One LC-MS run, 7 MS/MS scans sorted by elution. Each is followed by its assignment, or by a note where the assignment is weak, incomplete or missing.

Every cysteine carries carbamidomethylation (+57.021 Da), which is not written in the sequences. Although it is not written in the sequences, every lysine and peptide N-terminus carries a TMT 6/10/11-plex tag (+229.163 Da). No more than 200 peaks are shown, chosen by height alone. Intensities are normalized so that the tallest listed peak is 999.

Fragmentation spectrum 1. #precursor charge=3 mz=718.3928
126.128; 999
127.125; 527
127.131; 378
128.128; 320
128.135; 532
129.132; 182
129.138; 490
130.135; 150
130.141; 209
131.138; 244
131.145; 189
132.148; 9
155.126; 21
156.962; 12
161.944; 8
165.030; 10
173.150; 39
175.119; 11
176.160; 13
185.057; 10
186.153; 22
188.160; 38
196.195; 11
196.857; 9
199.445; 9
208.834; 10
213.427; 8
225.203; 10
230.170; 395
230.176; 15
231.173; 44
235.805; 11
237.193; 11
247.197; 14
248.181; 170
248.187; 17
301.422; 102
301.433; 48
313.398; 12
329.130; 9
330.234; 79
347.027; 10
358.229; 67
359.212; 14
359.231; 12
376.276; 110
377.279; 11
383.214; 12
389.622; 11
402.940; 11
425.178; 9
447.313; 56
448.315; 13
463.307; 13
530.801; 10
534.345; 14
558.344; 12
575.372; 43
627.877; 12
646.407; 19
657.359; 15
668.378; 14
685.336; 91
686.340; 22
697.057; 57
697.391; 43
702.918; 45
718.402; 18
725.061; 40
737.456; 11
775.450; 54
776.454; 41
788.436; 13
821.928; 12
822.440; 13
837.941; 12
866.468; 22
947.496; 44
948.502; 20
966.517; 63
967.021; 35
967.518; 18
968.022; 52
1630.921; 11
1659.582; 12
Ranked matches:
  QM(ox)EDVKGDEAQAK via the M+1 peak: 99%
Matched intensity: 81%
Bonds covered: 7 of 12
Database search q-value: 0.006
Precursor neutral mass: 2152.157 Da (M+1 peak)
Fragment matches: tag reporter 126.128; tag reporter 128.135; tag reporter 127.125; tag reporter 129.138; tag ion 230.170; tag reporter 127.131; tag reporter 128.128; tag reporter 131.138; tag reporter 130.141; tag reporter 131.145; tag reporter 129.132; tag reporter 130.135; y1 376.276; b4-CH4SO 685.336; a1 330.234; b1 358.229; y2 447.313; y5 775.450; tag ion M+1 231.173; y7 947.496; y3 575.372; y5 M+1 776.454; b4-CH4SO M+1 686.340; y7 M+1 948.502; y4 646.407; y2 M+1 448.315; y3-NH3 558.344; b1 M+1 359.231; y1 M+1 377.279; tag reporter M+1 132.148

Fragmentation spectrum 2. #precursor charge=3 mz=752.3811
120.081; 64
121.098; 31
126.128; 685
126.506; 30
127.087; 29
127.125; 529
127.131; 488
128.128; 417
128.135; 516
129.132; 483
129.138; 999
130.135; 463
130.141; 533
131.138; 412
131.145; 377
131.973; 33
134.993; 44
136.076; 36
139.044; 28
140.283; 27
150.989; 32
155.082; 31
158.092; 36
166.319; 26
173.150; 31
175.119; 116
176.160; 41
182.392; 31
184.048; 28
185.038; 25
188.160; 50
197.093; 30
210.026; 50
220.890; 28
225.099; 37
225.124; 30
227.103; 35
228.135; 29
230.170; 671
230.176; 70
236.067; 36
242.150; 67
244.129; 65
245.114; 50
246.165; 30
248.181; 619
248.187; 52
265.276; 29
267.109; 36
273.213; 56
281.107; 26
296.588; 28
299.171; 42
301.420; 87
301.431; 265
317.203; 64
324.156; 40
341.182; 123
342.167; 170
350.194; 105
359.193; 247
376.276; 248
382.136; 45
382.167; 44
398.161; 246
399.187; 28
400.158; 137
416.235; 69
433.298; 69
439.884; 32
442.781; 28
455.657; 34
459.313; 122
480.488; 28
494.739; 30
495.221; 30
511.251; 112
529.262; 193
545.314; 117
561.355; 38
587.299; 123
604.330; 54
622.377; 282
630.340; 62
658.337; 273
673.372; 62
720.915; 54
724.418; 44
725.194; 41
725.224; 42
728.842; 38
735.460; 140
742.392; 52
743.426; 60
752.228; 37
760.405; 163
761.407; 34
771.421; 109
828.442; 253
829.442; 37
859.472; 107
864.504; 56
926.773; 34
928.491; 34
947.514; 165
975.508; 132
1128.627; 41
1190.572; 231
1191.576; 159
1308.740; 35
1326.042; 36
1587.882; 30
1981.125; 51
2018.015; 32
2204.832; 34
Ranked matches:
  SLDGASVSEN(deam)HEIYM(ox)K: 70%
Precursor neutral mass: 2254.121 Da
Fragment matches: tag reporter 129.138; tag reporter 126.128; tag ion 230.170; tag reporter 130.141; tag reporter 127.125; tag reporter 128.135; tag reporter 127.131; tag reporter 129.132; tag reporter 130.135; tag reporter 128.128; tag reporter 131.138; tag reporter 131.145; y3-CH4SO 622.377; y1 376.276; b10 1190.572; b6 760.405; b10 M+1 1191.576; y4-CH4SO 735.460; y2-CH4SO 459.313; b3 545.314; b7 859.472; b1 317.203; b5 673.372; y5-CH4SO 864.504; b6-H2O 742.392; b12^2+ 728.842; Y immonium 136.076; b6 M+1 761.407

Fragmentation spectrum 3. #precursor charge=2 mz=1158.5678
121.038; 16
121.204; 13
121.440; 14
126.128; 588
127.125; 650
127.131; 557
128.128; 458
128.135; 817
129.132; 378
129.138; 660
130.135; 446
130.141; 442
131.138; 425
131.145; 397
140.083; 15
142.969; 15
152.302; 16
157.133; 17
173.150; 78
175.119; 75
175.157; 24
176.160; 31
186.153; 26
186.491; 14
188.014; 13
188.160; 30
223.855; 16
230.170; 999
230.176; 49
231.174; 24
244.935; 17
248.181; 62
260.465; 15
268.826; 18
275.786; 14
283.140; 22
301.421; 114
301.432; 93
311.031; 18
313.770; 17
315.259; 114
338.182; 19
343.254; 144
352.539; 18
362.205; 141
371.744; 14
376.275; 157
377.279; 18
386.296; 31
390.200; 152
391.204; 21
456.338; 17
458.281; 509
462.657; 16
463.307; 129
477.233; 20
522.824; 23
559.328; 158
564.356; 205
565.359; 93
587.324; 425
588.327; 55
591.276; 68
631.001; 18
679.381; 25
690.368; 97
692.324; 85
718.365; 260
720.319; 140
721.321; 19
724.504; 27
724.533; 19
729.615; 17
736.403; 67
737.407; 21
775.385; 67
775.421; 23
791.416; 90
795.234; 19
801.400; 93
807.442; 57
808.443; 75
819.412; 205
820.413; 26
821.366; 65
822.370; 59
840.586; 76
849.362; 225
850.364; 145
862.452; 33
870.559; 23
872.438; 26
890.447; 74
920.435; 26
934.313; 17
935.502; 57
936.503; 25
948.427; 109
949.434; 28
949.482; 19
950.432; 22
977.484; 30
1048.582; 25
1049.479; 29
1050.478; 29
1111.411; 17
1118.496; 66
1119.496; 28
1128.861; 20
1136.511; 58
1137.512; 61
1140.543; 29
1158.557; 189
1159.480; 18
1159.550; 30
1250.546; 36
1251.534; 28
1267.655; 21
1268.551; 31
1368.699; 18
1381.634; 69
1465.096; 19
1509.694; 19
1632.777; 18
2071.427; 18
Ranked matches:
  CSNEEVTSMIQAGDTSK via the M+1 peak: 99%
Matched intensity: 69%
Bonds covered: 16 of 16
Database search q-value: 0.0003
Precursor neutral mass: 2315.121 Da (M+1 peak)
Fragment matches: tag ion 230.170; tag reporter 128.135; tag reporter 129.138; tag reporter 127.125; tag reporter 126.128; tag reporter 127.131; tag reporter 128.128; tag reporter 130.135; tag reporter 130.141; tag reporter 131.138; tag reporter 131.145; tag reporter 129.132; b5 849.362; y3 564.356; y1 376.275; b1 390.200; b5 M+1 850.364; a1 362.205; b4 720.319; y2 463.307; b6 948.427; y3 M+1 565.359; a4 692.324; y6 M+1 808.443; b3 591.276; y5 736.403; b8-H2O 1118.496; a5 821.366; b8 M+1 1137.512; a5 M+1 822.370; b8 1136.511; y6 807.442; y7 935.502; b7 1049.479; b7 M+1 1050.478; b6 M+1 949.434; b8-H2O M+1 1119.496; a6 920.435; y8 1048.582; y4 679.381; y7 M+1 936.503; tag ion M+1 231.174; b6 M+2 950.432; b1 M+1 391.204; y5 M+1 737.407; b2 477.233; b4 M+1 721.321; y1 M+1 377.279

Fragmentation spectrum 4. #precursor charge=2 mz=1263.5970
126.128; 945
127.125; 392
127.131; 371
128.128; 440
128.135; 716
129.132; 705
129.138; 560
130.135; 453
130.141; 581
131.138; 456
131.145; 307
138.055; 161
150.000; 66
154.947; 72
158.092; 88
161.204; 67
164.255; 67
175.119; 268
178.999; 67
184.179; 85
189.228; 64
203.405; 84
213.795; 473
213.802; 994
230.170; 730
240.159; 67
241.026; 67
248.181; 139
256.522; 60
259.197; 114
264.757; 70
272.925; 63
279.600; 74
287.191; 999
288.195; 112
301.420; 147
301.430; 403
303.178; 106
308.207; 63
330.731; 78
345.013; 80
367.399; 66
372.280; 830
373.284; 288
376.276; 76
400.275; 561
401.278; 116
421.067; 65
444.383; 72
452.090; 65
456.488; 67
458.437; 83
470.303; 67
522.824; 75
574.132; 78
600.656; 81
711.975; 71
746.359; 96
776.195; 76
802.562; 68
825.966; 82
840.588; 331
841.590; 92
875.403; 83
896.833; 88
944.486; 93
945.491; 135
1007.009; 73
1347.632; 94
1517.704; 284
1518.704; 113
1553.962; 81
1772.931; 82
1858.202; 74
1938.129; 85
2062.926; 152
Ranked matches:
  GLPSSASDM(ox)SLQTEEQWEAGR via the M+2 peak: 75%
  GLPSSASDM(ox)SLQ(deam)TEEQWEAGR via the M+1 peak: 10%
The 1 Da shift has two readings: isotope or deamidation.
Precursor neutral mass: 2525.179 Da (M+2 peak)
Fragment matches, assuming the first: b1 287.191; tag reporter 126.128; a2 372.280; tag ion 230.170; tag reporter 128.135; tag reporter 129.132; tag reporter 130.141; b2 400.275; tag reporter 129.138; tag reporter 131.138; tag reporter 130.135; tag reporter 128.128; tag reporter 127.125; tag reporter 127.131; tag reporter 131.145; a2 M+1 373.284; y1 175.119; b8 M+1 945.491; b2 M+1 401.278; a1 259.197; b1 M+1 288.195; y3 303.178; y6 746.359; b8 944.486; y1-NH3 158.092; y7 875.403

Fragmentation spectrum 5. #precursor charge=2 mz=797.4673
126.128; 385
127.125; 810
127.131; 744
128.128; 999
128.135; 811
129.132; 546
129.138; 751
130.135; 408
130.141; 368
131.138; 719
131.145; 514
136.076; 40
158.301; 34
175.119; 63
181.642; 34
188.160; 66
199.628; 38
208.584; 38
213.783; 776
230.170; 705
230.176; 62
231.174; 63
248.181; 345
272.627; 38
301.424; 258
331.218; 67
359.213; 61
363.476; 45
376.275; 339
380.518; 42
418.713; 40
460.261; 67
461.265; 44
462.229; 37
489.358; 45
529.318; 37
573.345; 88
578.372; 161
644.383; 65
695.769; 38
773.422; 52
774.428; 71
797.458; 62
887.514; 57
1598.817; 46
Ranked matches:
  ETLAELETTK via the M+1 peak: 99%
Matched intensity: 80%
Bonds covered: 7 of 9
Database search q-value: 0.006
Precursor neutral mass: 1592.920 Da (M+1 peak)
Fragment matches: tag reporter 128.128; tag reporter 128.135; tag reporter 127.125; tag reporter 129.138; tag reporter 127.131; tag reporter 131.138; tag ion 230.170; tag reporter 129.132; tag reporter 131.145; tag reporter 130.135; tag reporter 126.128; tag reporter 130.141; y1 376.275; y3 578.372; b3 573.345; b5 M+1 774.428; a1 331.218; b2 460.261; b4 644.383; tag ion M+1 231.174; b1 359.213; b5 773.422; b2 M+1 461.265

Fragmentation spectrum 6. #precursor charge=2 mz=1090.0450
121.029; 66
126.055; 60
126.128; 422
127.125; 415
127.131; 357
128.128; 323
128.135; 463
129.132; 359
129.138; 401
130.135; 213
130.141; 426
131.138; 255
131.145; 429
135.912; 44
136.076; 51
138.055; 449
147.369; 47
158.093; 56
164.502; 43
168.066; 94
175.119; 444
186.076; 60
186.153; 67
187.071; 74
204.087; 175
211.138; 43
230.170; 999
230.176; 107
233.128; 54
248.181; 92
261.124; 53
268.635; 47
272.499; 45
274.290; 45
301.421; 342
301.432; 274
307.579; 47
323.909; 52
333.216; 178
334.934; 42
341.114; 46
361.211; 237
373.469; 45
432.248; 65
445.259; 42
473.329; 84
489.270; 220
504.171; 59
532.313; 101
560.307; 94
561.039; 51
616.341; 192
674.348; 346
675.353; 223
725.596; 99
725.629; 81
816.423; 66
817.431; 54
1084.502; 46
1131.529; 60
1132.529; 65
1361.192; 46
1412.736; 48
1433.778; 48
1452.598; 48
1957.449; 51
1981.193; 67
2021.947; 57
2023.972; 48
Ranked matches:
  MAGANPYLGEEAEGLAAER via the M+1 peak: 99%
Matched intensity: 69%
Bonds covered: 9 of 18
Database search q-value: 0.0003
Precursor neutral mass: 2178.075 Da (M+1 peak)
Fragment matches: tag ion 230.170; tag reporter 128.135; y1 175.119; tag reporter 131.145; tag reporter 130.141; tag reporter 126.128; tag reporter 127.125; tag reporter 129.138; tag reporter 129.132; tag reporter 127.131; b5 674.348; tag reporter 128.128; tag reporter 131.138; b1 361.211; b5 M+1 675.353; b3 489.270; tag reporter 130.135; y6 616.341; a1 333.216; a4 532.313; b4 560.307; y8 816.423; b2 432.248; y11 M+1 1132.529; y11 1131.529; y1-NH3 158.093; y8 M+1 817.431; Y immonium 136.076

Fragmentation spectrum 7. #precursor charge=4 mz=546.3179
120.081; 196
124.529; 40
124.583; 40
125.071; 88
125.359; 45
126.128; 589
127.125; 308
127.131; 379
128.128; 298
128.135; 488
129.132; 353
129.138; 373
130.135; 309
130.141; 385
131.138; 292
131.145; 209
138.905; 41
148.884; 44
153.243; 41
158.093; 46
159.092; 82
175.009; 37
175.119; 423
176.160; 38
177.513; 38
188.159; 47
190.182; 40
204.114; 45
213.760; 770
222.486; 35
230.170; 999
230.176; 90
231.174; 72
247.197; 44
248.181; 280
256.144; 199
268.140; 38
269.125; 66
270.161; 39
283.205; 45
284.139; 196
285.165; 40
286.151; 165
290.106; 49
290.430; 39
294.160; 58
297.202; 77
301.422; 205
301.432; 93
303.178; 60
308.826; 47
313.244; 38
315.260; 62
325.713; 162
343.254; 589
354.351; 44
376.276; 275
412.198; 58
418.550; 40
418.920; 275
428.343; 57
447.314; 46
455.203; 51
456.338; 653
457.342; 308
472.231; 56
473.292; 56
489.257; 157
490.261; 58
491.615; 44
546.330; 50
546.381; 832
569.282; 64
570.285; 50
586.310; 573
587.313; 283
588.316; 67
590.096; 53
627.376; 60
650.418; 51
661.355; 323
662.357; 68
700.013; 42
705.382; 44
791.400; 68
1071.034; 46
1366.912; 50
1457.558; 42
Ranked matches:
  LLHGMKDEIVPWQR via the M+2 peak: 99%
Matched intensity: 65%
Bonds covered: 9 of 13
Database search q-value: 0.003
Precursor neutral mass: 2181.242 Da (M+2 peak)
Fragment matches: tag ion 230.170; b2 456.338; tag reporter 126.128; b1 343.254; y4 586.310; tag reporter 128.135; y1 175.119; tag reporter 130.141; tag reporter 127.131; tag reporter 129.138; tag reporter 129.132; int(GMKD) 661.355; tag reporter 130.135; b2 M+1 457.342; tag reporter 127.125; tag reporter 128.128; tag reporter 131.138; y4 M+1 587.313; tag reporter 131.145; y2-NH3 286.151; b4^2+ 325.713; y3 489.257; W immonium 159.092; b3^2+ 297.202; tag ion M+1 231.174; int(GMKD) M+1 662.357; y4 M+2 588.316; y4-NH3 569.282; a1 315.260; b7^2+ 627.376; y2 303.178; y3 M+1 490.261; int(PWQ) 412.198; a2 428.343; y3-NH3 472.231; b4 650.418; int(GMK) 546.330; y4-NH3 M+1 570.285; y1-NH3 158.093; y2-H2O 285.165

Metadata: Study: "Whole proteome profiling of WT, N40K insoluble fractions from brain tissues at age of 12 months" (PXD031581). Taxonomy: Mus musculus. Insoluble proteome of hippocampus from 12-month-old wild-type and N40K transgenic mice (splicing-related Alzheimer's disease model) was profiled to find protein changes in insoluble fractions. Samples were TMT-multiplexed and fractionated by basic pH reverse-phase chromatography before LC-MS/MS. Recorded for this sample: run type: fraction series; material: hippocampus; time: 12 months of age; extract: RIPA-insoluble fraction (8 M urea, 2% SDS); tmt mix: wild type and N40K transgenic; fraction: 32. Proteins were digested with trypsin. Fragmentation was carried out by HCD, with Q Exactive HF as the instrument.